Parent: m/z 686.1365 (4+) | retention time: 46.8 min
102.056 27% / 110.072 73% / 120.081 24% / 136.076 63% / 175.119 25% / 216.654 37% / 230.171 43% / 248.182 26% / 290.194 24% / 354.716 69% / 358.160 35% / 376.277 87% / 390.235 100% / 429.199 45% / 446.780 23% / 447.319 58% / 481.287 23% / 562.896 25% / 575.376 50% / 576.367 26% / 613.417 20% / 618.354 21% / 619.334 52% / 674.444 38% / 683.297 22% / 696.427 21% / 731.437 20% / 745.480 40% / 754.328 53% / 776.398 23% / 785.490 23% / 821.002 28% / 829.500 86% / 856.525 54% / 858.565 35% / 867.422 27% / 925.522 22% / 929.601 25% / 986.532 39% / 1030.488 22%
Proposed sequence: (+229.16)-IIK(+229.16)PTLTQESAAYIAEEYSR
How sure: very likely
Molecular formula: C118[13C]8H203N27[15N]2O38 | Cleavages seen: 9 of 19 | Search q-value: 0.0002 | Residues whose order the peaks leave open: I1-L6, Q8-S10, E16-S19
Explained peaks:
102.056 27% (immonium E) / 110.072 73% (none) / 120.081 24% (none) / 136.076 63% (immonium Y) / 175.119 25% (y1+) / 216.654 37% (none) / 230.171 43% (whole tag) / 248.182 26% (none) / 290.194 24% (none) / 354.716 69% (none) / 358.160 35% (none) / 376.277 87% (none) / 390.235 100% (none) / 429.199 45% (none) / 446.780 23% (none) / 447.319 58% (b4-NH3++) / 481.287 23% (none) / 562.896 25% (b6++) / 575.376 50% (none) / 576.367 26% (none) / 613.417 20% (b7++) / 618.354 21% (none) / 619.334 52% (none) / 674.444 38% (none) / 683.297 22% (y5+) / 696.427 21% (none) / 731.437 20% (none) / 745.480 40% (none) / 754.328 53% (y6+) / 776.398 23% (none) / 785.490 23% (b10++) / 821.002 28% (b11++) / 829.500 86% (none) / 856.525 54% (b12++) / 858.565 35% (none) / 867.422 27% (y7+) / 925.522 22% (none) / 929.601 25% (none) / 986.532 39% (none) / 1030.488 22% (y8+)

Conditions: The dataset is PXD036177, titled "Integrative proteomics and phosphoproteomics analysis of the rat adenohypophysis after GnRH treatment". The origin of the sample is Rattus norvegicus. The sample: material: adenohypophysis; multiplexed conditions: negative control and GnRH (gonadorelin) treated. Digested with trypsin. How were the spectra acquired? On Q Exactive HF, using HCD.